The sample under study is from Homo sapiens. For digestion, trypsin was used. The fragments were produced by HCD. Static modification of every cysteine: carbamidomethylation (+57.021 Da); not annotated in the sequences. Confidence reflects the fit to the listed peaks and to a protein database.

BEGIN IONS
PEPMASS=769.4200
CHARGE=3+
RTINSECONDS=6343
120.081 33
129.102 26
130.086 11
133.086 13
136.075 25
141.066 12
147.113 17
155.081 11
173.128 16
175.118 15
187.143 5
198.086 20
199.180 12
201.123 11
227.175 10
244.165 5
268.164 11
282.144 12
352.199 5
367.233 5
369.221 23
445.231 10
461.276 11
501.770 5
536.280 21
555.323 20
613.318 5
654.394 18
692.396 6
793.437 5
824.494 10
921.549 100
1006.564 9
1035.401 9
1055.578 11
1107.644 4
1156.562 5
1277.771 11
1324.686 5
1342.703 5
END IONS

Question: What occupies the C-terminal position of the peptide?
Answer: Arginine [R].

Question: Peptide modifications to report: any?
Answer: Yes. To be listed: carbamylation on the N-terminus.

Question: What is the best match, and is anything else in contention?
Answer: [+43.0058]-PGPPTTANHLGLSVPGLVSVPPR
Estimated probability: 99%

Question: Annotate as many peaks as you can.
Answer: {"921.55": "y9", "369.22": "y3", "555.32": "y5", "198.09": "b2", "654.39": "y6", "173.13": "internal LS-CO", "175.12": "y1", "141.07": "b1", "201.12": "internal LS", "155.08": "internal GP", "461.28": "y9++", "268.16": "internal PGL", "824.49": "y8", "1006.56": "y20++", "352.20": "y3-NH3", "367.23": "internal VPGL", "1107.64": "y11"}

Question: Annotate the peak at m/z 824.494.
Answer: The annotation at m/z 824.494 is y8, which stands for the last 8 residues (GLVSVPPR), charge 1+.